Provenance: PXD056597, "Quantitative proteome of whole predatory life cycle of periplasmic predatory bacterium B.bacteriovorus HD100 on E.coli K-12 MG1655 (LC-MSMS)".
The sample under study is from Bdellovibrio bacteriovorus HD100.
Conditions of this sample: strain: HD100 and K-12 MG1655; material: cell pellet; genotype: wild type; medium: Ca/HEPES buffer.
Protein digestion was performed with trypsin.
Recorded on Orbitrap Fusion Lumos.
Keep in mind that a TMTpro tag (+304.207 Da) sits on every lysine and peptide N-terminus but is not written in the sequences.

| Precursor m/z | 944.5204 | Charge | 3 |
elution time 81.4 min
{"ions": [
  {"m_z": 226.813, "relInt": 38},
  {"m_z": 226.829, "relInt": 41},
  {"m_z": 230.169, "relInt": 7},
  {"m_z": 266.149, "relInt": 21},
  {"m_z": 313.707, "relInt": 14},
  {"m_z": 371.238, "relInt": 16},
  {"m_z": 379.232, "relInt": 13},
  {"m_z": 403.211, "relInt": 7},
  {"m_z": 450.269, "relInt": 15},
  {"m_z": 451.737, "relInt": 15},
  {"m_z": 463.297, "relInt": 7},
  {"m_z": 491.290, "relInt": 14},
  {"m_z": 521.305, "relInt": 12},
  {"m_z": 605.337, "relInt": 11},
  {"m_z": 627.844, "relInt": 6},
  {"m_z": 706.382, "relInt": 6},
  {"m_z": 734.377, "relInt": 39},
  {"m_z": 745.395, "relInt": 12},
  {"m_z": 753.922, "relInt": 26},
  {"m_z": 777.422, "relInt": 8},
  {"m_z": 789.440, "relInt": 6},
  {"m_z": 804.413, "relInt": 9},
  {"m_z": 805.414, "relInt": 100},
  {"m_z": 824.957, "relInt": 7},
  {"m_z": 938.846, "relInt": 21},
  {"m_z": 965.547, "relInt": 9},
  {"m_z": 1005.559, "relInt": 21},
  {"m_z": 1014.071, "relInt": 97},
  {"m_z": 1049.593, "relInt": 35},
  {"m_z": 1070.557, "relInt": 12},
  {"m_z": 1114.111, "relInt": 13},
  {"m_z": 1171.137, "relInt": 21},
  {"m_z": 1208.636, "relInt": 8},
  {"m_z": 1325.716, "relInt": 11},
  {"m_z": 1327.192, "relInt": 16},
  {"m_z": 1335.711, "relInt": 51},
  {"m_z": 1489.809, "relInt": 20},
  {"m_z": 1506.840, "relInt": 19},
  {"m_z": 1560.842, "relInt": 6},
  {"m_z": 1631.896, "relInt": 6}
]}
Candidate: WNEAPPALAAPALNLNEEVRPVR
Probability: 99%
Formula: C121[13C]7H204N34[15N]2O36; Calculated monoisotopic mass: 2830.5415 Da; Matched intensity: 75%; Cleavages seen: 11 of 22; Species: Bdellovibrio bacteriovorus; Precursor neutral mass: 2830.539 Da
Fragment annotation:
* 371.238 = y3
* 313.707 = y5(2+)
* 1506.840 = y13
* 753.922 = y13(2+)
* 789.440 = y14(2+)
* 824.957 = y15(2+)
* 965.547 = y18(2+)
* 1014.071 = y19(2+)
* 1049.593 = y20(2+)
* 1114.111 = y21(2+)
* 1171.137 = y22(2+)
* 491.290 = b1
* 605.337 = b2
* 734.377 = b3
* 805.414 = b4
* 1070.557 = b7
* 1325.716 = b10
* 1208.636 = y10-NH3
* 1489.809 = y13-NH3
* 1560.842 = y14-NH3
* 1631.896 = y15-NH3
* 1005.559 = y19-NH3(2+)
* 463.297 = a1
* 706.382 = a3
* 777.422 = a4
* 938.846 = prec-NH3(3+)
* 266.149 = int APP
* 379.232 = int PPAL
* 450.269 = int PPALA
* 521.305 = int PPALAA